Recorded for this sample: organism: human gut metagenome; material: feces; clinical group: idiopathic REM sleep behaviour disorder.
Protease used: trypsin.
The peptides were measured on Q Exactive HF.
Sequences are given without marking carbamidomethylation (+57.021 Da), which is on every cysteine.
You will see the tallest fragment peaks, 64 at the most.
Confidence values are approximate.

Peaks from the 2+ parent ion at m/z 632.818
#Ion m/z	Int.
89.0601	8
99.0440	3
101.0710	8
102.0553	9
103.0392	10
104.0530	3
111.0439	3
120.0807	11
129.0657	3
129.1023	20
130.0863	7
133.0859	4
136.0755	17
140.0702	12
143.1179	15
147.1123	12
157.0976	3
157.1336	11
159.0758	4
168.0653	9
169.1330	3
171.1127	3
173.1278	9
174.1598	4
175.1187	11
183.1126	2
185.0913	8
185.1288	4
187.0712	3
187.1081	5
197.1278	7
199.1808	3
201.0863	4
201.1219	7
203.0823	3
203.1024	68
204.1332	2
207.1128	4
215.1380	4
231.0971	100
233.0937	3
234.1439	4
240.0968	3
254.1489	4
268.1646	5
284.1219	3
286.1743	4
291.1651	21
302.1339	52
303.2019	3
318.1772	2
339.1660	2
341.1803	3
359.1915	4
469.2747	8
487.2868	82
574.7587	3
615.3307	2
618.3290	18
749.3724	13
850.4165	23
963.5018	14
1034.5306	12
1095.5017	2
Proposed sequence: TEALTMMPVGSK [99%]
Mods: none
Formula: C53H93N13O18S2
Calculated monoisotopic mass: 1263.6203 Da
Intensity explained: 73%
Backbone bonds with an ion: 9 of 11
Measured neutral mass: 1263.621 Da
Peptide ends: one end was not made by the enzyme
Order not fixed by the main ion series: T1-E2, P8-V9
Ion assignments: 102.0553 (imm(E)), 104.0530 (imm(M)), 129.1023 (y1-H2O+), 130.0863 (y1-NH3+), 147.1123 (y1+), 157.0976 (internal-VG), 157.1336 (internal-AL-CO), 169.1330 (internal-PV-CO), 185.1288 (internal-AL), 197.1278 (internal-PV), 201.0863 (internal-EA), 203.1024 (a2+), 215.1380 (internal-LT), 231.0971 (b2+), 233.0937 (internal-TM), 234.1439 (y2+), 254.1489 (internal-PVG), 268.1646 (internal-ALT-H2O), 284.1219 (b3-H2O+), 286.1743 (internal-ALT), 291.1651 (y3+), 302.1339 (b3+), 341.1803 (internal-PVGS), 469.2747 (y5-H2O+), 487.2868 (y5+), 618.3290 (y6+), 749.3724 (y7+), 850.4165 (y8+), 963.5018 (y9+), 1034.5306 (y10+)